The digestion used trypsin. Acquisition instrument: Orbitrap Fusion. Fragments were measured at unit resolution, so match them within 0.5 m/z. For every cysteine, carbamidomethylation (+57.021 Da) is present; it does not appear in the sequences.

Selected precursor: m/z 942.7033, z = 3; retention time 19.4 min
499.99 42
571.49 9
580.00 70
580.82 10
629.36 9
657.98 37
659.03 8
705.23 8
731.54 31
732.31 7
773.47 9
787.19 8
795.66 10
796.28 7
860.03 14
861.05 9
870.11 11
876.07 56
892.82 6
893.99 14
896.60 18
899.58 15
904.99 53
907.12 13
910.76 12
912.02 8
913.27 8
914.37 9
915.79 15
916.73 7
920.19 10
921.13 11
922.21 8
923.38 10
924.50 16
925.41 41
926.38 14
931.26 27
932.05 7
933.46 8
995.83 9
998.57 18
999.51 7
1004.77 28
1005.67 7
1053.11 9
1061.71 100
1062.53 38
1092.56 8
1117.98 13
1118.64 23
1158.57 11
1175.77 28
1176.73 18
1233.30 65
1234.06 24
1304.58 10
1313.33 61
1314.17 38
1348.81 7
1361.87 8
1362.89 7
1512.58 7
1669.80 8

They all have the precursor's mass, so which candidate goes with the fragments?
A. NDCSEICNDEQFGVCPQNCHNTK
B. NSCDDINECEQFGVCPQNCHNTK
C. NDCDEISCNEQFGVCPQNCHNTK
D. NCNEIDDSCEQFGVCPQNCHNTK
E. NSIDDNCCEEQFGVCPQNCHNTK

Answer: B, NSCDDINECEQFGVCPQNCHNTK. Matched b and y fragment ions: 15 for A, 20 for B, 15 for C, 15 for D and 17 for E.

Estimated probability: 0.99
Fragment annotation:
499.99  y8²⁺
580.00  y9²⁺
629.36  y10²⁺
657.98  y11²⁺
705.23  b6
731.54  y12²⁺
773.47  y6
795.66  y13²⁺
860.03  y14²⁺
876.07  y21³⁺
904.99  y22³⁺
931.26  b8-NH3 or y15-H2O²⁺
998.57  y8
999.51  y8 13C
1004.77  y16²⁺
1061.71  y17²⁺
1117.98  y18²⁺
1158.57  y9
1175.77  y19²⁺
1233.30  y20²⁺ or b20²⁺
1313.33  y21²⁺
1512.58  b12